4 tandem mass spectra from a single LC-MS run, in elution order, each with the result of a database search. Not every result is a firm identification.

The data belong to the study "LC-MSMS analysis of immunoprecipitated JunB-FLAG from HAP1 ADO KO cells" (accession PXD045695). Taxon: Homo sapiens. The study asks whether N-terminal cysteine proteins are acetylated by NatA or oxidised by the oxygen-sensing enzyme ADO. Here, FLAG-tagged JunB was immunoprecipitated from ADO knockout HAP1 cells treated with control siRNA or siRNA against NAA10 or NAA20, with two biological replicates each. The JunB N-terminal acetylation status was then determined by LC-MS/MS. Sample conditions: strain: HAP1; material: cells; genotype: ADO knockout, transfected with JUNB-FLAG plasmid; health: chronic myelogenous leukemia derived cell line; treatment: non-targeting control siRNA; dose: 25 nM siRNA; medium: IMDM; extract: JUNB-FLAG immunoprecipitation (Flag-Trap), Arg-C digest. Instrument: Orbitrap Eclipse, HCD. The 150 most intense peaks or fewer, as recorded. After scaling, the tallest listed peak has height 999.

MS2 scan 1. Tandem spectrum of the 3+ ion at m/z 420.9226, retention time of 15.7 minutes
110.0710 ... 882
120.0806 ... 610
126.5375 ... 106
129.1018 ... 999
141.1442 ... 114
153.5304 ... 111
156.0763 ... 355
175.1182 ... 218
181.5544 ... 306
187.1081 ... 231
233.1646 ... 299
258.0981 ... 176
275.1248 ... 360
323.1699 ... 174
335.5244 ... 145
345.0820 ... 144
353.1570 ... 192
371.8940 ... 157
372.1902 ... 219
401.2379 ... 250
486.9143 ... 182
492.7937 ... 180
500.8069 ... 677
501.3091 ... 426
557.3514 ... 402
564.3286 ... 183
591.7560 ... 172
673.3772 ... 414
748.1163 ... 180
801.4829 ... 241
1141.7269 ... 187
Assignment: FRVERIATLR
P(correct): 35%
Not ruled out: something unlisted [65%]
Annotated peaks:
175.1182 y1
557.3514 y9++
801.4829 b6
401.2379 b6++
120.0806 immonium F

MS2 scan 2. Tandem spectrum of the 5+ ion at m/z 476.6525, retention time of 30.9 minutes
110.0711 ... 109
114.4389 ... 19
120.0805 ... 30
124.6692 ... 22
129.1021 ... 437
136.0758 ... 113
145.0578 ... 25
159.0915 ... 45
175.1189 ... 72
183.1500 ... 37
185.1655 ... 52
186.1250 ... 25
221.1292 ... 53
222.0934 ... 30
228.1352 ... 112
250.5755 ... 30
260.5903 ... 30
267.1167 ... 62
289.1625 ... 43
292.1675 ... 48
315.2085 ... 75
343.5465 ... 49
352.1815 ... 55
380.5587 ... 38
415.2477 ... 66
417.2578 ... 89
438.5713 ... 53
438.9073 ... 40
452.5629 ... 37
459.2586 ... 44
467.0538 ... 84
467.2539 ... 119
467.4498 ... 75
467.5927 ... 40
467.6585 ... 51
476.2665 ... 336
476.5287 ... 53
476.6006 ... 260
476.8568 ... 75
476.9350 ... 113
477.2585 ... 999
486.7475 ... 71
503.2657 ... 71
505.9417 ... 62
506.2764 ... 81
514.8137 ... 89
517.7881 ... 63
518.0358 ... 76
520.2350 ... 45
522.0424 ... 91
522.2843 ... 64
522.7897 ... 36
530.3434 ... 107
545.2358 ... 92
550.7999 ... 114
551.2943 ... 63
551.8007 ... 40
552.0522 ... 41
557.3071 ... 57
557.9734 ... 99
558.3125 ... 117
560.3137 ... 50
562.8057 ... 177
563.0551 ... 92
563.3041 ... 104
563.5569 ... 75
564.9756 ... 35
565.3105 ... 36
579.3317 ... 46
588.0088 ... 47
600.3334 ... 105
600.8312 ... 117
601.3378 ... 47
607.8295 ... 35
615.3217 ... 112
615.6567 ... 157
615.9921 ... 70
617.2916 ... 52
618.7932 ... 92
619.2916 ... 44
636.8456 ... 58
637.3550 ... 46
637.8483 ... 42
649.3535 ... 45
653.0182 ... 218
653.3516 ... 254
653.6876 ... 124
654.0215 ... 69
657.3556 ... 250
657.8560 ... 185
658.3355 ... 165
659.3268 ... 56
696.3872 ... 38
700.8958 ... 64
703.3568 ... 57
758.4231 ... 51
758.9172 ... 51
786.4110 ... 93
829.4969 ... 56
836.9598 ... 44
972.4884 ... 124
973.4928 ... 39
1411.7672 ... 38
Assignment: unassigned

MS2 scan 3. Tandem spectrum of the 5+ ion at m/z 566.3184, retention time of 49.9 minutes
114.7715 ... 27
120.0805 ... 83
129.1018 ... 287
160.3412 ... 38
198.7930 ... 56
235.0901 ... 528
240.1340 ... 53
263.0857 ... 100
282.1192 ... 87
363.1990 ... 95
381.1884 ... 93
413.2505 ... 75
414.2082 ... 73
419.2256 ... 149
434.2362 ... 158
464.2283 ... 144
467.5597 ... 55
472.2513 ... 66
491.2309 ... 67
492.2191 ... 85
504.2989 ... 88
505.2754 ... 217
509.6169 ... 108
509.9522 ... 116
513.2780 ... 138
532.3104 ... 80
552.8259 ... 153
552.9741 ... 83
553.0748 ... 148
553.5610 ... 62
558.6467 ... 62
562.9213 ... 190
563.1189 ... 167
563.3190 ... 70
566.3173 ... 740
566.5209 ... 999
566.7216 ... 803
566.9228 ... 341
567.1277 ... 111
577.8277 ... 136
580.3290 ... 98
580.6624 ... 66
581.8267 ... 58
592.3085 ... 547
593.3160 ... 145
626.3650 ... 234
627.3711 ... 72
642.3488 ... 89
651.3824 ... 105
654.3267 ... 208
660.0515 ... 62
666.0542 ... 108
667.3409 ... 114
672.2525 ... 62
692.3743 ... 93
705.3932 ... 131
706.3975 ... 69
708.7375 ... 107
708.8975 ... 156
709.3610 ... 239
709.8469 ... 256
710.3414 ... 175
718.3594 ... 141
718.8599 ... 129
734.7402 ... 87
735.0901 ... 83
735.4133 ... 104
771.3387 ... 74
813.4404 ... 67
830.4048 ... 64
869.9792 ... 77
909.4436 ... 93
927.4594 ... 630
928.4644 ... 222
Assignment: LWNLLALHQIGQRTISTASHRHFK
P(correct): 55%
Not ruled out: something unlisted [45%]
Annotated peaks:
592.3085 y10++
813.4404 y14++
869.9792 y15++
580.3290 y15+++
414.2082 b3
129.1018 y1-H2O
562.9213 parent-NH3^5
566.3173 parent^5
120.0805 immonium F
563.1189 parent-NH3^5 isotope
563.3190 parent-NH3^5 2nd isotope
566.5209 parent^5 isotope
566.7216 parent^5 2nd isotope
566.9228 parent^5 3rd isotope
580.6624 y15+++ isotope

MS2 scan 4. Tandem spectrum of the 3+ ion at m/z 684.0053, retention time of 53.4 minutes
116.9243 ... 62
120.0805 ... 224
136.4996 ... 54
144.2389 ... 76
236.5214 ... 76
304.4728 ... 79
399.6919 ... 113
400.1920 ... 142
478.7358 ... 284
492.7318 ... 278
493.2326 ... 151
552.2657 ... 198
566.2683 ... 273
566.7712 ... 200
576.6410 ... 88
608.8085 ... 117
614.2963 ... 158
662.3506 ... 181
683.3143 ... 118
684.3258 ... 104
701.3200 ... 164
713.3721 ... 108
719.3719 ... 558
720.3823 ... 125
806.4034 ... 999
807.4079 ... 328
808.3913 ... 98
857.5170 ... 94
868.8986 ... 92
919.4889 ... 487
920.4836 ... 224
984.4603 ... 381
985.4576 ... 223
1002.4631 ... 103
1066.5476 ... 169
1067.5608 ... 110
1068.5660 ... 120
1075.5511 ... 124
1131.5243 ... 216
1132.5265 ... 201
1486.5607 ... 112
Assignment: PGRTSDSPWFLSGSETLGR
P(correct): 90%
Mods: none | Elemental formula: C89H136N26O30 | Calculated monoisotopic mass: 2048.9916 Da | Cleavages seen: 8 of 18 | Order not shown by the fragments: P1-D6, S14-R19
Annotated peaks:
662.3506 y6
719.3719 y7
806.4034 y8
919.4889 y9
1066.5476 y10
614.2963 b6
701.3200 b7
399.6919 b8++
984.4603 b9
492.7318 b9++
1131.5243 b10
566.2683 b10++
120.0805 immonium F
493.2326 b9++ isotope
566.7712 b10++ isotope
807.4079 y8 isotope
985.4576 b9 isotope
1132.5265 b10 isotope